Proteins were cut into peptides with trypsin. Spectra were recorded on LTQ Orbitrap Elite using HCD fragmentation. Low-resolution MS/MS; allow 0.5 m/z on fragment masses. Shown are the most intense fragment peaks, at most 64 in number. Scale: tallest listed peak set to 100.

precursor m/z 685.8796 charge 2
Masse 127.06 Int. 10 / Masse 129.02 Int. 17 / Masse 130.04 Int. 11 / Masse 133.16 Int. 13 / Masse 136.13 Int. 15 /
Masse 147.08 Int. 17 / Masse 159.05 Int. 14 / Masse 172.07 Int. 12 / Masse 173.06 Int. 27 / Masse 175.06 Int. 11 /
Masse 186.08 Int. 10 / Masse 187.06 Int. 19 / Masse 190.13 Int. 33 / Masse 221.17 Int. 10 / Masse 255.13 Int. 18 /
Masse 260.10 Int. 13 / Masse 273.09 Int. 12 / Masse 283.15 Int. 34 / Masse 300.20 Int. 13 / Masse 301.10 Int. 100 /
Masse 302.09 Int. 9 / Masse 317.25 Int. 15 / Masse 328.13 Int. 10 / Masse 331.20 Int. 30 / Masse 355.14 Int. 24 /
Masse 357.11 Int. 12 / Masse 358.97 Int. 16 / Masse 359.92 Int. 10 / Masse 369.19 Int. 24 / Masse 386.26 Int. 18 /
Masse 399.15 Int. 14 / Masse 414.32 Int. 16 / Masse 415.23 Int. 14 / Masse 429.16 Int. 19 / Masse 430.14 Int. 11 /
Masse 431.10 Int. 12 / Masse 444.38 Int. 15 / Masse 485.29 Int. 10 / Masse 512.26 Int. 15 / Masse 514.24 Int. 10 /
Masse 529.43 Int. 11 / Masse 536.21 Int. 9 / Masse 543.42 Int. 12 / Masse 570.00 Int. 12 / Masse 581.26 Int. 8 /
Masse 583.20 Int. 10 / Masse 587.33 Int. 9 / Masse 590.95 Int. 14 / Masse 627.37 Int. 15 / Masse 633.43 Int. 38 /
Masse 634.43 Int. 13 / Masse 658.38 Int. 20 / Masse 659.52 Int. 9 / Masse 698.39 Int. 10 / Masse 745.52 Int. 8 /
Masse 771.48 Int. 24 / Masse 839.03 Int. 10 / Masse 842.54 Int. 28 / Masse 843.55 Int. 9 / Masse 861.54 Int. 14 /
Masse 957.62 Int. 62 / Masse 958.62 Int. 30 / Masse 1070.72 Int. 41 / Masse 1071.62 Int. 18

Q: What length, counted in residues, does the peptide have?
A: Residues: 13.

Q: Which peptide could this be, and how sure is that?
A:
* DGQIDALDVIALK	0.99

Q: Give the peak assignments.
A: 147.08 is y1, 173.06 is b2, 260.10 is y2, 273.09 is a3, 283.15 is b3-18, 301.10 is b3, 331.20 is y3, 386.26 is y7^2 or a4, 414.32 is b4, 444.38 is y4, 512.26 is b5-17, 543.42 is y5, 583.20 is b6-17, 658.38 is y6, 659.52 is y6 13C, 771.48 is y7, 842.54 is y8, 843.55 is y8 13C, 957.62 is y9, 958.62 is y9 13C, 1070.72 is y10, 1071.62 is y10 13C

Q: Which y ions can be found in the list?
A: y1, y2, y3, y4, y5, y6, y7, y8, y9 and y10.

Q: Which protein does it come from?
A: cellulase (Ccel_2337, B8I5D7, Ruminiclostridium cellulolyticum), residues 482 to 494.

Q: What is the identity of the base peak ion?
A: The peak at m/z 301.10 is the ion b3, which here means the first 3 residues (DGQ), charge 1+.